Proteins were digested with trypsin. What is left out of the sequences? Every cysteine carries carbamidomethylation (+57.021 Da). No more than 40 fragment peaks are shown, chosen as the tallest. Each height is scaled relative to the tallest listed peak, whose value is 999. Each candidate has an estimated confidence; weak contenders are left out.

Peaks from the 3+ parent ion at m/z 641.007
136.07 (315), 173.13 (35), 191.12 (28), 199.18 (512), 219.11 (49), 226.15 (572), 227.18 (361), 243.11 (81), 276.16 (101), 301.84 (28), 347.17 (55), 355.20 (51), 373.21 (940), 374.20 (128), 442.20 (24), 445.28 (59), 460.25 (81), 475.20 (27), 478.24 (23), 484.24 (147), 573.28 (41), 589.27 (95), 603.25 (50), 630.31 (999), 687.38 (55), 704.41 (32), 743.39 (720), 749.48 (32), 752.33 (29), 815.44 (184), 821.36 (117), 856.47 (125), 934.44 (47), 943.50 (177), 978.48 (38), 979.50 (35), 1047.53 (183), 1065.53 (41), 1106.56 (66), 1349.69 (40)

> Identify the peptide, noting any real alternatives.
IIFAGAGGQYSILGAEPKE
Confidence in the match: secure, 99%

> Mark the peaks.
mz,ion
630.31,y6
373.21,y3
743.39,y7
226.15,internal PK
199.18,a2
227.18,b2
136.07,immonium Y
815.44,b9
1047.53,b11-H2O
943.50,y9
484.24,y4-H2O
856.47,y8
243.11,internal GGQ
1106.56,y10
445.28,b4
347.17,internal FAGA
687.38,b8
355.20,y3-H2O
219.11,internal FA
573.28,y5
1065.53,b11
978.48,b10
191.12,internal FA-CO